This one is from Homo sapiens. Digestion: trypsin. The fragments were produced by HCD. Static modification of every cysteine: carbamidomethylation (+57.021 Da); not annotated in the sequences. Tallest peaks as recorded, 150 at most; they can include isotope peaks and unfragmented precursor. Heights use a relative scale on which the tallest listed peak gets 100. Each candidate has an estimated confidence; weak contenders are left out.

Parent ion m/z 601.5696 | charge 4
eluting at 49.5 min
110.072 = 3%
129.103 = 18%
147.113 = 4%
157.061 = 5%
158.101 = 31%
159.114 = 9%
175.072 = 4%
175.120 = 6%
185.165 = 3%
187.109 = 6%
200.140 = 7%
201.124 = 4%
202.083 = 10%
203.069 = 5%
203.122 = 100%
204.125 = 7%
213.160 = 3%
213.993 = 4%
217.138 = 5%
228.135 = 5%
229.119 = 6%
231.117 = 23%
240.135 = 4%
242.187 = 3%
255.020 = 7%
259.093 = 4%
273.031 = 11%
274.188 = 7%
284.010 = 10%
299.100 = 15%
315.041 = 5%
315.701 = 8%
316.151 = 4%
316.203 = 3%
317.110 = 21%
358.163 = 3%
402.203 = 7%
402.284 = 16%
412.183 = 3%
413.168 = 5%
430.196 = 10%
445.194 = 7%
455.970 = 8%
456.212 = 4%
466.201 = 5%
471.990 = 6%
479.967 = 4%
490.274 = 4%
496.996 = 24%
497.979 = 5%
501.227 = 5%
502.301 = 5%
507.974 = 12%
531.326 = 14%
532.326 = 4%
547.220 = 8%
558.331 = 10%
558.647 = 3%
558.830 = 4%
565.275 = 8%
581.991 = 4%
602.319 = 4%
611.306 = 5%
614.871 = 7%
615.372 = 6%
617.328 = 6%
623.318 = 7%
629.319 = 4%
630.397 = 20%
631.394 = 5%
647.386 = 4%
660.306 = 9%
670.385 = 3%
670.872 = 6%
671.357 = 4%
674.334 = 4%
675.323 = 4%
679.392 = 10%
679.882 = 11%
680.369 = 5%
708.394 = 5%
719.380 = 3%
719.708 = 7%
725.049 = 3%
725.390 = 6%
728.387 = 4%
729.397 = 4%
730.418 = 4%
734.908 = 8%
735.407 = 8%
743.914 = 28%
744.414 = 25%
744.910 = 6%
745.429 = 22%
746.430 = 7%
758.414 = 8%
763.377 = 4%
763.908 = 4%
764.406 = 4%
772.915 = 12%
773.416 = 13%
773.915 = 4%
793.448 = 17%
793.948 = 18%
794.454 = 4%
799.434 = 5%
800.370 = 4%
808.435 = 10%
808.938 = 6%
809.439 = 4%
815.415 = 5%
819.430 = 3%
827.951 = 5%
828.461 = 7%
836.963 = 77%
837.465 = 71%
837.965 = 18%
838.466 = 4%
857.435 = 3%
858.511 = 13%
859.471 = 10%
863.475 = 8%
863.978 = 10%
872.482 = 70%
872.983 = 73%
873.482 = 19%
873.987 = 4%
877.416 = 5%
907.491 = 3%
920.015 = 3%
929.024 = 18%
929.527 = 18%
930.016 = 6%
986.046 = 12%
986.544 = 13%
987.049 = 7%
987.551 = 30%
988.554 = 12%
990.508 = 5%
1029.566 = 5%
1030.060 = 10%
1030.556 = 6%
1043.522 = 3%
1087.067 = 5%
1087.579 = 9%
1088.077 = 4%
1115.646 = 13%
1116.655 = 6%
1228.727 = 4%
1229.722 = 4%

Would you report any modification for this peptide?
Yes, it carries deamidation on N3.

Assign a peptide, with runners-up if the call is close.
MVN(deam)SNLASVEELKEIDVEVRK
Assignment confidence: highly likely, 90%
Other possibilities: MVNSN(deam)LASVEELKEIDVEVRK, less likely, 10%
Too few site-determining ions to place the modification firmly.

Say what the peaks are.
129.103 y1-18, 147.113 y1, 159.114 int. SV-28, 175.072 int. N(deam)S-28, 187.109 int. SV, 200.140 int. NL-28, 201.124 int. VE-28, 202.083 int. SN, 203.069 int. N(deam)S, 203.122 a2, 204.125 a2+i, 228.135 int. NL, 229.119 int. VE, 231.117 b2, 242.187 int. LK, 259.093 int. EE, 299.100 int. N(deam)SN-18, 315.701 y5^2, 316.151 int. SVE, 316.203 y5^2+i, 317.110 int. N(deam)SN, 358.163 int. VEE, 402.284 y3, 430.196 int. N(deam)SNL, 445.194 int. SVEE, 531.326 y4, 532.326 y4+i, 547.220 b5, 558.331 y9^2, 558.830 y9^2+i, 581.991 y15^3, 614.871 y10^2, 615.372 y10^2+i, 630.397 y5, 631.394 y5+i, 660.306 b6, 670.385 y11-18^2, 670.872 y11-17^2, 679.392 y11^2, 725.049 y19^3, 725.390 y19^3+i, 734.908 y12-18^2, 735.407 y12-18^2+i, 743.914 y12^2, 744.414 y12^2+i, 744.910 y12^2+2i, 745.429 y6, 746.430 y6+i, 793.448 y13^2, 793.948 y13^2+i, 794.454 y13^2+2i, 800.370 b8-18, 827.951 y14-18^2, 836.963 y14^2, 837.465 y14^2+i, 837.965 y14^2+2i, 838.466 y14^2+3i, 858.511 y7, 863.475 y15-18^2, 863.978 y15-18^2+i, 872.482 y15^2, 872.983 y15^2+i, 873.482 y15^2+2i, 873.987 y15^2+3i, 920.015 y16-18^2, 929.024 y16^2, 929.527 y16^2+i, 986.046 y17^2, 986.544 y17^2+i, 987.049 y17^2+2i, 987.551 y8, 988.554 y8+i, 1029.566 y18^2, 1030.060 y18^2+i, 1030.556 y18^2+2i, 1087.067 y19^2, 1115.646 y9, 1116.655 y9+i, 1228.727 y10, 1229.722 y10+i